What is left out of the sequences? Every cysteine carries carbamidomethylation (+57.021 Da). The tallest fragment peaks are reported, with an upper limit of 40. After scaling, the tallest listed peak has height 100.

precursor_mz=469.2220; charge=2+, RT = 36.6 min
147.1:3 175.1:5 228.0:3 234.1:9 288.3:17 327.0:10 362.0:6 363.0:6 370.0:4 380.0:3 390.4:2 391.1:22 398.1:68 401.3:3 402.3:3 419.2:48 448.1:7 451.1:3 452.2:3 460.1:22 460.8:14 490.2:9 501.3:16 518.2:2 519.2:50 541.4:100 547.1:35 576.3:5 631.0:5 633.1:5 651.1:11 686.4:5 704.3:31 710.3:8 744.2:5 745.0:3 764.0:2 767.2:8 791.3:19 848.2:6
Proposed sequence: GIGYGAGGASGA
Assignment confidence: 99%
Modified residues: none; Calculated monoisotopic mass: 936.4301 Da; Precursor mass error: -0.7 ppm; Cleavages seen: 10 of 11; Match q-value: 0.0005; Protein match: Major ampullate spidroin 3B variant 1 (MaSp3B1, A0A8X6QY90); Location: 245-256; Taxon: Nephila pilipes; Neutral mass: 936.429 Da; Termini: one end was not made by the enzyme
Peak assignments:
147.1: y2
234.1: y3
362.0: y5
419.2: y6
490.2: y7
547.1: y8
710.3: y9
767.2: y10
228.0: b3
391.1: b4
448.1: b5
519.2: b6
576.3: b7
633.1: b8
704.3: b9
791.3: b10
848.2: b11
501.3: b6-H2O
686.4: b9-H2O
363.0: a4
460.1: p-H2O²⁺

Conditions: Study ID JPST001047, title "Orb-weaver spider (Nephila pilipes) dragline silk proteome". Source species: Nephila pilipes. Sample details: material: dragline silk. Enzyme used for proteolysis: trypsin. Recorded on LTQ Orbitrap. Expect fragment mass errors of up to 0.5 m/z.